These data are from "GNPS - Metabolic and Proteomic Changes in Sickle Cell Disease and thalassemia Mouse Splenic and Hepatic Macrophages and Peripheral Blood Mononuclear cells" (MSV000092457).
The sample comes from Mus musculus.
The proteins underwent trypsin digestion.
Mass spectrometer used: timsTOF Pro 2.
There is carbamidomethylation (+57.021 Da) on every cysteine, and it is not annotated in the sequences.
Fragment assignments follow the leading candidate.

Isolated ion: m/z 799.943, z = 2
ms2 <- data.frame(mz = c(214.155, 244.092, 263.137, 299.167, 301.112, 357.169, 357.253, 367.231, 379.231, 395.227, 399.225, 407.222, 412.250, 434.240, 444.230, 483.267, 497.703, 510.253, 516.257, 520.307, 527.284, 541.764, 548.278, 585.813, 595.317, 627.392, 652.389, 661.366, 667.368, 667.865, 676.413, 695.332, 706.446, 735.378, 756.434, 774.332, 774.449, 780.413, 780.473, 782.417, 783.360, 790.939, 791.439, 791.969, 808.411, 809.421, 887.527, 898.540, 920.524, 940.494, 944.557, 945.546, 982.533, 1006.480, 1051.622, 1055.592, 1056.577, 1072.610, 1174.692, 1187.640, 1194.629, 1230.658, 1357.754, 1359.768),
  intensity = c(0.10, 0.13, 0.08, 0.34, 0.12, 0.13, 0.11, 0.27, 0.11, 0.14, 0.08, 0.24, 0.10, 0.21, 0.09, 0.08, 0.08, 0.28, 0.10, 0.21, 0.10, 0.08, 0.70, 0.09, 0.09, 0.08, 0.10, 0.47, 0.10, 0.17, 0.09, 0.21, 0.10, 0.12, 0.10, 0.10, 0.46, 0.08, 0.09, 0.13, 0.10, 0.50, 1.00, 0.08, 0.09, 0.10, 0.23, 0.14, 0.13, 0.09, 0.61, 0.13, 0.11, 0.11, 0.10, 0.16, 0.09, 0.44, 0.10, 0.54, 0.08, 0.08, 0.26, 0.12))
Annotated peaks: 214.155 -> a2, 244.092 -> internal DQ, 299.167 -> b3, 301.112 -> internal DQG, 395.227 -> b4-17, 399.225 -> internal LGLD, 412.250 -> b4, 434.240 -> y3, 510.253 -> b5-17, 527.284 -> b5, 548.278 -> y4, 585.813 -> y10-17^2, 661.366 -> y5, 695.332 -> b7-17, 756.434 -> y6-18, 774.449 -> y6, 790.939 -> precursor-18^2, 791.439 -> precursor-17^2, 808.411 -> b8-17, 887.527 -> y7, 920.524 -> b9-18, 944.557 -> y8, 1051.622 -> b10, 1055.592 -> y9-17, 1072.610 -> y9, 1187.640 -> y10, 1357.754 -> y12
Suggested sequence: QLGLDQGILLNWTK (99%)
PTMs: none; Share of listed intensity explained: 65%; Bonds covered: 10 of 13; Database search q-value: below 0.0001; From protein: Hexokinase-3 (Hk3, Q3TRM8); Protein's organism: Mus musculus; Observed mass: 1597.871 Da; Order not shown by the fragments: Q1-L2, W12-K14